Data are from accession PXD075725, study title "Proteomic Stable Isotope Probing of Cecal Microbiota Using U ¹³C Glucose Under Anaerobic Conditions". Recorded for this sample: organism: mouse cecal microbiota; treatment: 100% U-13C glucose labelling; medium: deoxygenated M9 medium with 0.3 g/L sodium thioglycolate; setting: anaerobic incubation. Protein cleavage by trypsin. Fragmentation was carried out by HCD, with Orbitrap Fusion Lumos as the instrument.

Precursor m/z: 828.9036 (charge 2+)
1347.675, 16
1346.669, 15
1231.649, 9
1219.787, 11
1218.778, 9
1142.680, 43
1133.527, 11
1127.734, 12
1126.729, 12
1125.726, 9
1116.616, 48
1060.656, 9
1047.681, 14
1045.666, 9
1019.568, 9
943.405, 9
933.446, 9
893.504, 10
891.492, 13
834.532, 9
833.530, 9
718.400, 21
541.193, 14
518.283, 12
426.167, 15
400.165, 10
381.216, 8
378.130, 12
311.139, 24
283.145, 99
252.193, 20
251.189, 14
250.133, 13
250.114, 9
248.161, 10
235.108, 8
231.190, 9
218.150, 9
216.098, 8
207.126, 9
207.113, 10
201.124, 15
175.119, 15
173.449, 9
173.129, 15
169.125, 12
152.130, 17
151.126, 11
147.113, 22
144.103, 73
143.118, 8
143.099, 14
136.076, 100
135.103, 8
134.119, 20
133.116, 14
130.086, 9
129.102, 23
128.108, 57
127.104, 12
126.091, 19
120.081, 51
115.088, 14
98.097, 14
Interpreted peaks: y1 147.113, y4 518.283, y6 718.400, y9 1019.568, y10 1116.616, y11 1231.649, y12 1346.669, b2 311.139, b3 426.167, b4 541.193, y1-18 129.102, y1-17 130.086, a2 283.145, internal FDD 378.130, imm(F) 120.081, imm(Y) 136.076, y12 M+1 1347.675
Best match: YFDDPSTITVEEIK
P(correct): 99%
Lower-ranked matches: n/a
Mods: none; Formula: C75H113N15O27; Intensity explained: 42%; Backbone bonds with an ion: 7 of 13; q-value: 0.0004; Order not fixed by the main ion series: Y1-F2, S6-I8, T9-V10, E11-I13